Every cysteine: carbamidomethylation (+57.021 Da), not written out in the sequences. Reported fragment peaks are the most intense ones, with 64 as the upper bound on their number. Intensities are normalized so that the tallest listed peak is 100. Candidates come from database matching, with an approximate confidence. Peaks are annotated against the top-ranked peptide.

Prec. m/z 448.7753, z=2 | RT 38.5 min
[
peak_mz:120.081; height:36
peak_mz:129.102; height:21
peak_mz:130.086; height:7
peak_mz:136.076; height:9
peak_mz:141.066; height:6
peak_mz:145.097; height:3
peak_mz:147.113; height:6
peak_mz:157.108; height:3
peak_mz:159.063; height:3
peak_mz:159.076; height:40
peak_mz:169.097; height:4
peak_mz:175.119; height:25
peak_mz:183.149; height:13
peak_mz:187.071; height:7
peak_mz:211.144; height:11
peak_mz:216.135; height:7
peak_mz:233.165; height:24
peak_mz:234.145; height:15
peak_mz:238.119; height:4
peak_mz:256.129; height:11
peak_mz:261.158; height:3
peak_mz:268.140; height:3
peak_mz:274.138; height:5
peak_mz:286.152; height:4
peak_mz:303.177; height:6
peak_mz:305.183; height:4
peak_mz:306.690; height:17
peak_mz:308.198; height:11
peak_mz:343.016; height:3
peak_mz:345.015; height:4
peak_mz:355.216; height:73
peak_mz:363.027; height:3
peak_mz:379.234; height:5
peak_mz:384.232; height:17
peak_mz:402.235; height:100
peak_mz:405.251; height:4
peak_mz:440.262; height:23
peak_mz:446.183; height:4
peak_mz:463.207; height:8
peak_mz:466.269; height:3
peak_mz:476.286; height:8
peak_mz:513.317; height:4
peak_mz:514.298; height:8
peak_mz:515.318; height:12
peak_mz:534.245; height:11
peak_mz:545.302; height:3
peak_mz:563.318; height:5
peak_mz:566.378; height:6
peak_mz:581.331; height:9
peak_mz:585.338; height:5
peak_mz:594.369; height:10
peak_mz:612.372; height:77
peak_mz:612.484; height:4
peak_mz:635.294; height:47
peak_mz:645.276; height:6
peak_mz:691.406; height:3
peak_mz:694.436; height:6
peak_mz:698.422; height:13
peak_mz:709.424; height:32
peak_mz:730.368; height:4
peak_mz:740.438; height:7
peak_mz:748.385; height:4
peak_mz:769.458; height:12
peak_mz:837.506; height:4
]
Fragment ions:
175.119	y1
303.177	y2
513.317	y4
740.438	y7
384.232	b4
594.369	b6
157.108	y1-H2O
286.152	y2-NH3
566.378	a6
440.262	p-NH3^2
Candidates, best first: {"RGGLPLQR": "90%"}
Chemical formula: C38H69N15O10
Calculated mass: 895.5352 Da
Error: +1.0 ppm
Bond coverage: 4 of 7
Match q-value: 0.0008
Protein: Bifunctional (p)ppGpp synthase/hydrolase RelA (relA, P9WHG9)
Protein's organism: Mycobacterium tuberculosis
Measured neutral mass: 895.536 Da
Order not shown by the fragments: G2-L4, P5-L6
Another precursor seems to contribute: DAPPLPASK, charge 2, m/z 448.25; its peaks: y1 147.113, b2 187.071, y2 234.145, y3 305.183, y4 402.235, y5 515.318, y6 612.372, y7 709.424

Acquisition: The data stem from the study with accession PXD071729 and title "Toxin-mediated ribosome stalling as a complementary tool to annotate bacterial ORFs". The analysed material came from Mycobacterium tuberculosis H37Rv. The protein sample was treated with trypsin for digestion. What were the spectra measured on? Orbitrap Eclipse.